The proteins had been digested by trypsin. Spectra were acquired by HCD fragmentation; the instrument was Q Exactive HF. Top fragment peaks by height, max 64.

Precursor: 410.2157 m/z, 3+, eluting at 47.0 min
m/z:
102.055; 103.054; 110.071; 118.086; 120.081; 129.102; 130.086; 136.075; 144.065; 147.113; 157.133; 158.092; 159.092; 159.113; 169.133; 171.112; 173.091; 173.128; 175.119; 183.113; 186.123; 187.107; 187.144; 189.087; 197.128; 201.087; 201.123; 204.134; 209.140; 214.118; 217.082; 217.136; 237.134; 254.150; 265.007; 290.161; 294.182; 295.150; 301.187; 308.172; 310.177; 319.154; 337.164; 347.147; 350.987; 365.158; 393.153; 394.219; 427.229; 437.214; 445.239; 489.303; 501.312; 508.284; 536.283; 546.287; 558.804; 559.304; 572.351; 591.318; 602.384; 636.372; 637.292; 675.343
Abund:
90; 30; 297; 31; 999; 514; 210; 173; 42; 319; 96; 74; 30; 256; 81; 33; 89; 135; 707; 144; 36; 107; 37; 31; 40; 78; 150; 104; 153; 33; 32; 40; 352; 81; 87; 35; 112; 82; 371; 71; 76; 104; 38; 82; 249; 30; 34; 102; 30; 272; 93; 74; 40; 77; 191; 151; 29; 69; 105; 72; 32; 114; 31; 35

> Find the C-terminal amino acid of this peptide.
Lysine (K).

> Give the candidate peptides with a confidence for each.
HVAEVFTGSPGK, probability 0.99

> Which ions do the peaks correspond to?
E immonium	102.055
H immonium	110.071
F immonium	120.081
y1-H2O+	129.102
y1-NH3+	130.086
y1+	147.113
internal VA	171.112
internal AE-CO	173.091
y2-H2O+	186.123
y2-NH3+	187.107
internal AE	201.087
y2+	204.134
a2+	209.140
y5-H2O++	214.118
b2+	237.134
b3-H2O+	290.161
y3+	301.187
b3+	308.172
y5-H2O+	427.229
b4+	437.214
y5+	445.239
a5+	508.284
b5+	536.283
y6+	546.287
y7-H2O+	675.343

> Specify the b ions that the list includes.
b2, b3, b4 and b5.

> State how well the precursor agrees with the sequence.
theoretical_mz=410.2155; error=+0.4 ppm.

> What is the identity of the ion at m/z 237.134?
Ion: b2+. m/z: 237.134. Corresponds to the first 2 residues (HV), charge 1+.

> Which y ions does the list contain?
y1, y2, y3, y5 and y6.